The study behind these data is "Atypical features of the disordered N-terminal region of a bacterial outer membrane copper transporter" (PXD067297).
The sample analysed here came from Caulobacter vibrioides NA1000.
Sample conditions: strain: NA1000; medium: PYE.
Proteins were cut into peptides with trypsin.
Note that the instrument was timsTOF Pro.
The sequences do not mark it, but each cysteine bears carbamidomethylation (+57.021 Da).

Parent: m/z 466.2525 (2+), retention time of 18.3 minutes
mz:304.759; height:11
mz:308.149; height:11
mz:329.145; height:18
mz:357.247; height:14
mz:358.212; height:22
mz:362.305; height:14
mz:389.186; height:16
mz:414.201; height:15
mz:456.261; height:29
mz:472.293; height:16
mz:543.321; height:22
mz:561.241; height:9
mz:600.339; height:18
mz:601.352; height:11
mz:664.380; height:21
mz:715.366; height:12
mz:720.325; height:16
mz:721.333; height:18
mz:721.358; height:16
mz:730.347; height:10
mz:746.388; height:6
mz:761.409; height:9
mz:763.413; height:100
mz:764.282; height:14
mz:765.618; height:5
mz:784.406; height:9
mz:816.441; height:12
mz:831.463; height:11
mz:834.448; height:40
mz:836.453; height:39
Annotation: 472.293: y4, 543.321: y5 +A, 600.339: y6 +G, 763.413: y7 +Y, 834.448: y8 +A, 389.186: b4, 358.212: y3-NH3, 746.388: y7-NH3, 816.441: y8-H2O
Ranking: {"PAYGAPLSR": "99%"}
Modifications: none
Elemental formula: C42H66N12O12
Mass error: -2.0 ppm
Cleavages seen: 5 of 8
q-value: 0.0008